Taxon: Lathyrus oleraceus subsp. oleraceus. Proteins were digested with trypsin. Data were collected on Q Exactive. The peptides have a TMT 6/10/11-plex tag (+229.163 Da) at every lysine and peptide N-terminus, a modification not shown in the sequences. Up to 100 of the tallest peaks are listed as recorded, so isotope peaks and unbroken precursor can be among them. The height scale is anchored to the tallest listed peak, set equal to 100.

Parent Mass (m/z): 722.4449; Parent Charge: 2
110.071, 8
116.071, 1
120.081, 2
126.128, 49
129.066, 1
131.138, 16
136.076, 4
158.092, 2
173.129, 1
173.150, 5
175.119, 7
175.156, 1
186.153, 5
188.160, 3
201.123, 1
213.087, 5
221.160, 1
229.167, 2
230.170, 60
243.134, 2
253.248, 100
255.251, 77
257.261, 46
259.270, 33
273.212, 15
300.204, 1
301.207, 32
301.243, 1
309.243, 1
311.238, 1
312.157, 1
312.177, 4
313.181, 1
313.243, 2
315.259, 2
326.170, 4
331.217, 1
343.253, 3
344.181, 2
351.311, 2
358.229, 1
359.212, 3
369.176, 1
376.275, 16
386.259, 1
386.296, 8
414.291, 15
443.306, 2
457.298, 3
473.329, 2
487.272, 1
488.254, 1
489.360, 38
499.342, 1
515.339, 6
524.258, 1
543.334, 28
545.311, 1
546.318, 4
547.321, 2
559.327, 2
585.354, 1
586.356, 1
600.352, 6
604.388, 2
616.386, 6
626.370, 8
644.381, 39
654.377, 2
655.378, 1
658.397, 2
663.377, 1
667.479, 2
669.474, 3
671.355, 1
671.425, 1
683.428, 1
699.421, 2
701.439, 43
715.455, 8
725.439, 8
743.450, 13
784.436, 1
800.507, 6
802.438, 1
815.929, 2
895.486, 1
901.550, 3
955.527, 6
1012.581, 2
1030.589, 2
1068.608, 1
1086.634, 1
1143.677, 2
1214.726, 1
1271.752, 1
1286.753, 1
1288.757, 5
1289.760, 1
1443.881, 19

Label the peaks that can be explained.
ion	m/z
y1+	376.275
y2+	489.360
y3+	604.388
y4+	701.439
y5+	800.507
y6+	901.550
y7+	1030.589
y8+	1143.677
b1+	301.207
b2+	414.291
b3+	543.334
b4+	644.381
b5+	743.450
b7+	955.527
b8+	1068.608
y4-H2O+	683.428
y7-H2O+	1012.581
b4-H2O+	626.370
b5-H2O+	725.439
a1+	273.212
a2+	386.296
a3+	515.339
a4+	616.386
a5+	715.455
precursor+	1443.881
int VPD	312.157
int PDL	326.170
int IET	344.181
cleaved tag	230.170
reporter ion	126.128
reporter ion	131.138

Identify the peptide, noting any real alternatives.
AIETVPDLK (prob. 99%)

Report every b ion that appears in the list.
b1, b2, b3, b4, b5, b7 and b8.